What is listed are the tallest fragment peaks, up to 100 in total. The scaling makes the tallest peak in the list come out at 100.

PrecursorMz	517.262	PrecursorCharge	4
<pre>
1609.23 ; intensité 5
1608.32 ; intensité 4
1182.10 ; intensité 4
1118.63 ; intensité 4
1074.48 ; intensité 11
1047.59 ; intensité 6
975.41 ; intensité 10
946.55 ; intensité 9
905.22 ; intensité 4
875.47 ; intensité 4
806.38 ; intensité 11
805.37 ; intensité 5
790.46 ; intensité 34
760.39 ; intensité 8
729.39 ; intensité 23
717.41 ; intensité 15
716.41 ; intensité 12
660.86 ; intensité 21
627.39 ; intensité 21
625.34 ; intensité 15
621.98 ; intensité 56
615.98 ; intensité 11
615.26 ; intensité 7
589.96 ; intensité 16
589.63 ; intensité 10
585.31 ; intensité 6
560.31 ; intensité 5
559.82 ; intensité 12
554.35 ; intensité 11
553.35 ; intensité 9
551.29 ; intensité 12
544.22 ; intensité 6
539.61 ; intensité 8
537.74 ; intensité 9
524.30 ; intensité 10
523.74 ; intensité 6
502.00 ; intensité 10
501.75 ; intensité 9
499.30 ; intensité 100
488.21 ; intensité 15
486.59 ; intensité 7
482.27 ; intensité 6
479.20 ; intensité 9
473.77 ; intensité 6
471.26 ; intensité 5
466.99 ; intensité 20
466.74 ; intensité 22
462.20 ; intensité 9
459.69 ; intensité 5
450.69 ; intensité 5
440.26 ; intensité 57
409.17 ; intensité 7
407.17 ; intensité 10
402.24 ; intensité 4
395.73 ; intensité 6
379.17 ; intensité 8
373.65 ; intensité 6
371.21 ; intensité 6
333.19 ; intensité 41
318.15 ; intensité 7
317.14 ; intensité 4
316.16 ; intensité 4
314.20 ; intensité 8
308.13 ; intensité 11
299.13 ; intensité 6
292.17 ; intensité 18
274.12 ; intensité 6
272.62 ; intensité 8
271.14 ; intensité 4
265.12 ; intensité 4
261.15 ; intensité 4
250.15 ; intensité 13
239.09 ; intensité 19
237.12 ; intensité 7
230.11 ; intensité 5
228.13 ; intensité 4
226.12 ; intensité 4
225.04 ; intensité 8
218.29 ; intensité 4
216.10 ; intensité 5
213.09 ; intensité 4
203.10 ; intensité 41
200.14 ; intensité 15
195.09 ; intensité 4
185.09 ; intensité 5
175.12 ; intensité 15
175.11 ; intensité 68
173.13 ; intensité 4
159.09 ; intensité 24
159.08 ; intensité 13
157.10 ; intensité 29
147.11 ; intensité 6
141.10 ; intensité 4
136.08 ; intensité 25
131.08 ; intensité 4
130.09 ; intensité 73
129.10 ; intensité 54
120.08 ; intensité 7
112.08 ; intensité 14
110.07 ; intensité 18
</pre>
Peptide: TTPDGHHAMATGVYKPQVR
Assignment confidence: 0.99
Could also be: n/a
Mods: none
Molecular formula: C89H140N28O27S
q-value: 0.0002
From protein: WD40 repeat protein (A0A0F7SHD7)
Residues: 64-82
What each peak is: 175.12: y1, 402.24: y3, 499.30: y4, 250.15: y4 2+, 627.39: y5, 314.20: y5 2+, 790.46: y6, 395.73: y6 2+, 946.55: y8, 473.77: y8 2+, 1047.59: y9, 524.30: y9 2+, 1118.63: y10, 559.82: y10 2+, 625.34: y11 2+, 660.86: y12 2+, 729.39: y13 2+, 486.59: y13 3+, 551.29: y15 3+, 589.63: y16 3+, 621.98: y17 3+, 466.74: y17 4+, 203.10: b2, 482.27: y4-NH3, 185.09: b2-H2O, 175.11: a2, 129.10: internal-GV-CO, 131.08: internal-TG-CO, 157.10: internal-GV, 159.08: internal-TG, 195.09: internal-GH, 200.14: internal-QV-CO, 213.09: internal-PD, 226.12: internal-PQ, 228.13: internal-QV, 230.11: internal-ATG, 292.17: internal-YK, 407.17: internal-PDGH, 544.22: internal-PDGHH, 615.26: internal-PDGHHA, 110.07: H immonium, 136.08: Y immonium, 466.99: y17 4+ M+1, 589.96: y16 3+ M+1

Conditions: The sample originates from Phaffia rhodozyma. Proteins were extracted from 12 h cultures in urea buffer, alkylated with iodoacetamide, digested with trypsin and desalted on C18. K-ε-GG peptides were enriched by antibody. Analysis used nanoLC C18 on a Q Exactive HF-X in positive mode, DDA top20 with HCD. Sample conditions: strain: CBS 6938; genotype: wild type; material: cells; time: 12 h culture; extract: K-ε-GG ubiquitin remnant peptide enrichment. Digestion protease: trypsin. Fragmentation by HCD; spectra measured on Q Exactive HF-X.